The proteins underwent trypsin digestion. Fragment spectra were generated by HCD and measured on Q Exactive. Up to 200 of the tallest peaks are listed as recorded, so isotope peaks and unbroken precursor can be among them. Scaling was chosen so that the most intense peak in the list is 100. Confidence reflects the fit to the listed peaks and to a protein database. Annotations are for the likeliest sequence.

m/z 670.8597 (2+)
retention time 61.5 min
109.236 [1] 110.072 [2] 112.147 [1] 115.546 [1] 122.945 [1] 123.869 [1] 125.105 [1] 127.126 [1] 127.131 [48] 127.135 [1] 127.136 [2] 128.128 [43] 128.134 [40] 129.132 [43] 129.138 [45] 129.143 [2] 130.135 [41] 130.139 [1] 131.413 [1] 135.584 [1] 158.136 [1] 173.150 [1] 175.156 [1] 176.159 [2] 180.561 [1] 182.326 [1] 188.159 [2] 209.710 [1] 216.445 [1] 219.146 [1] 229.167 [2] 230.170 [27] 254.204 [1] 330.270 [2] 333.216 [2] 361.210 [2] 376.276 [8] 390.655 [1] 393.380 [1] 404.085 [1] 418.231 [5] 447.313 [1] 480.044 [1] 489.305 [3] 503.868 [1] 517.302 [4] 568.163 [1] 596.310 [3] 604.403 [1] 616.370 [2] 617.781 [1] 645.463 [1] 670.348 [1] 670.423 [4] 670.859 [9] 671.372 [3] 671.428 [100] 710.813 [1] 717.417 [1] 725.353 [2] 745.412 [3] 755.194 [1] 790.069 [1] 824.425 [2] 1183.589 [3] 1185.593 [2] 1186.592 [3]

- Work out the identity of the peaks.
  m/z 127.126: tag reporter
m/z 127.131: tag reporter
m/z 127.135: tag reporter
m/z 127.136: tag reporter
m/z 128.128: tag reporter
m/z 128.134: tag reporter
m/z 129.132: tag reporter
m/z 129.138: tag reporter
m/z 129.143: tag reporter
m/z 130.135: tag reporter
m/z 130.139: tag reporter
m/z 230.170: tag ion
m/z 333.216: a1
m/z 361.210: b1
m/z 376.276: y1
m/z 418.231: b2
m/z 447.313: y2
m/z 489.305: a3
m/z 517.302: b3
m/z 596.310: y3
m/z 616.370: b4
m/z 670.859: p++
m/z 717.417: a5
m/z 725.353: y4
m/z 745.412: b5
m/z 824.425: y5

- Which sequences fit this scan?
  [TMT6plex]-MGVVEC[Methylthio]AK[TMT6plex] (prob. 0.99)

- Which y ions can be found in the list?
  y1, y2, y3, y4 and y5.

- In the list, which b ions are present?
  b1, b2, b3, b4 and b5.